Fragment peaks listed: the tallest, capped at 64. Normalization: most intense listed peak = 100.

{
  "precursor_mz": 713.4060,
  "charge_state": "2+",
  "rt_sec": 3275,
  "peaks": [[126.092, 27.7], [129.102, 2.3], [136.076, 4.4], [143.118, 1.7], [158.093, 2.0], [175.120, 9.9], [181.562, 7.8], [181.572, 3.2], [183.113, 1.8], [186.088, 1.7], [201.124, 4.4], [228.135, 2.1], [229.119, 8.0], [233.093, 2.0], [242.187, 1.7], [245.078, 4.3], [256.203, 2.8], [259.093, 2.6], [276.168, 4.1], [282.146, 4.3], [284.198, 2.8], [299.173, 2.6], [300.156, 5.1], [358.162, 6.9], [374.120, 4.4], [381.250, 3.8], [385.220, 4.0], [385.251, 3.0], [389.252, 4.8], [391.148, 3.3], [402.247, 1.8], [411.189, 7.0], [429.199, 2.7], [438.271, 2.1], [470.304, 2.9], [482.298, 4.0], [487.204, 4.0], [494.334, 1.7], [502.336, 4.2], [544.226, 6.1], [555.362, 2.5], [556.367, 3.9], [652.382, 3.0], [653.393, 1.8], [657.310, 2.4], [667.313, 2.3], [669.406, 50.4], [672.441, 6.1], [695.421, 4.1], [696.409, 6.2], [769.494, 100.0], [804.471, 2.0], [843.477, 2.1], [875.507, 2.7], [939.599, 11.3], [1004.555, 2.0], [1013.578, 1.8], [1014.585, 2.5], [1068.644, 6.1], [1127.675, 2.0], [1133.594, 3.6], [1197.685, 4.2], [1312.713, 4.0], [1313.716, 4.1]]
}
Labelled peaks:
m/z 175.12: y(1)
m/z 276.17: y(2)
m/z 389.25: y(3)
m/z 502.34: y(4)
m/z 672.44: y(6)
m/z 769.49: y(7)
m/z 385.25: y(7)^2
m/z 939.60: y(8)
m/z 470.30: y(8)^2
m/z 1068.64: y(9)
m/z 1197.69: y(10)
m/z 1312.71: y(11)
m/z 229.12: b(2)
m/z 358.16: b(3)
m/z 487.20: b(4)
m/z 657.31: b(5)
m/z 158.09: y(1)-NH3
m/z 201.12: a(2)
m/z 245.08: DE internal
m/z 259.09: EE internal
m/z 282.15: EK(+42.01)-H2O internal
m/z 284.20: GLI internal
m/z 300.16: EK(+42.01) internal
m/z 374.12: DEE internal
m/z 381.25: PGLI internal
m/z 411.19: EEK(+42.01)-H2O internal
m/z 429.20: EEK(+42.01) internal
m/z 438.27: K(+42.01)PGL internal
m/z 494.33: PGLII internal
m/z 544.23: DEEK(+42.01) internal
m/z 126.09: immonium K(ac)-NH3
m/z 143.12: immonium K(ac)
m/z 1313.72: y(11) isotope
Candidate: IDEEK(+42.01)PGLIITR
Conf.: confident, 99%
Elemental formula: C63H108N16O21
Mass error: +7.0 ppm
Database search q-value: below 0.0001
Source protein: Structural maintenance of chromosomes protein 4 (SMC4, Q12267)
Protein positions: 249-260
Precursor neutral mass: 1424.797 Da

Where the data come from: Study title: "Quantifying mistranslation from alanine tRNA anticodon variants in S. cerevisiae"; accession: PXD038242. The sample originates from Saccharomyces cerevisiae. Sample details: material: cells; medium: medium lacking leucine and uracil. Protein cleavage by trypsin. MS/MS on Orbitrap Eclipse, fragmentation by HCD.